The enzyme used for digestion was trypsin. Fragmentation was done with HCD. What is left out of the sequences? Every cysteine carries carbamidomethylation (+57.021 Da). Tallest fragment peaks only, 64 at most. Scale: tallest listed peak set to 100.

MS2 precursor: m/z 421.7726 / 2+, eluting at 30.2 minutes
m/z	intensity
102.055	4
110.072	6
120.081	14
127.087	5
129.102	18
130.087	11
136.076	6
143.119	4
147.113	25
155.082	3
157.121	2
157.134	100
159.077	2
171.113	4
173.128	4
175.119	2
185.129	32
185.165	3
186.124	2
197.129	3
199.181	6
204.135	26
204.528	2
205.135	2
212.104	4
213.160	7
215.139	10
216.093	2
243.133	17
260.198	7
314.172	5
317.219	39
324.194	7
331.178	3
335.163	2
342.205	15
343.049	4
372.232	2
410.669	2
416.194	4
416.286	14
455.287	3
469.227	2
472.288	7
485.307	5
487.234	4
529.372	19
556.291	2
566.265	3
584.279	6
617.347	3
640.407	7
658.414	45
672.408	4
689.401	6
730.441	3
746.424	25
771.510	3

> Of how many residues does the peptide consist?
Peptide length = 8 residues.

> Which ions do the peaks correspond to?
147.11 y(1)
204.14 y(2)
317.22 y(3)
416.29 y(4)
529.37 y(5)
658.41 y(6)
185.13 b(2)
314.17 b(3)
129.10 y(1)-H2O
130.09 y(1)-NH3
186.12 y(2)-H2O
640.41 y(6)-H2O
157.13 a(2)
143.12 internal LG-CO
171.11 internal LG
185.17 internal LV-CO
213.16 internal LV
215.14 internal LE-CO
243.13 internal LE
324.19 internal ELV-H2O
342.21 internal ELV
455.29 internal LELV
102.06 immonium E

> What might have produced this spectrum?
{"ALELVLGK": "99%"}